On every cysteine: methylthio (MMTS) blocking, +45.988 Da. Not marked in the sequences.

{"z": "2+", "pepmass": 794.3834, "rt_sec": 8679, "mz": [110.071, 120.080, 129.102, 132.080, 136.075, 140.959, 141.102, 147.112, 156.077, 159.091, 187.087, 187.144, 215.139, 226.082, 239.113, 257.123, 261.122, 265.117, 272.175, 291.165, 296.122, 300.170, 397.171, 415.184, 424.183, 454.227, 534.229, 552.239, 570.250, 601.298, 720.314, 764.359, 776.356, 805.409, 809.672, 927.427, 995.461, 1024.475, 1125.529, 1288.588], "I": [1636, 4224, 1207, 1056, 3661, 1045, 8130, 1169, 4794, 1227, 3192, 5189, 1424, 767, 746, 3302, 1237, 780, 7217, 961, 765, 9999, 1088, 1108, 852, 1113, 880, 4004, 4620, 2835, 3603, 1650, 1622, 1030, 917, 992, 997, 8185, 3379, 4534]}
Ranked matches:
#1 LWYTPYYFYSGK, 99%
Mods: none | Theoretical neutral mass: 1586.7446 Da | Precursor mass error: +4.8 ppm | Bonds covered: 9 of 11 | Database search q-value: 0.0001 | Protein: Protein-toxin resistance protein KTD1 (KTD1, P39548) | Position in protein: 140-151 | Species: Saccharomyces cerevisiae | Observed mass: 1586.752 Da | Residues whose order the peaks leave open: L1-W2, S10-G11
Assigned peaks: b2 = 300.170, y8 = 1024.475, a2 = 272.175, y10 = 1288.588, imm. F = 120.080, imm. Y = 136.075, y9 = 1125.529, y5 = 601.298, y6 = 764.359, internal-PY = 261.122, imm. W = 159.091, y1-H2O = 129.102, y1 = 147.112, y4 = 454.227, y7 = 927.427, y3 = 291.165, internal-PYY = 424.183, internal-YT = 265.117

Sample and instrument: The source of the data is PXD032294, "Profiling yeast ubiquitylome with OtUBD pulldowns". organism=Saccharomyces cerevisiae. Sample conditions: material: whole cell lysate, affinity pulldown eluate; medium: YPD; time: mid-exponential phase. The sample was digested using trypsin. Measured on Q Exactive.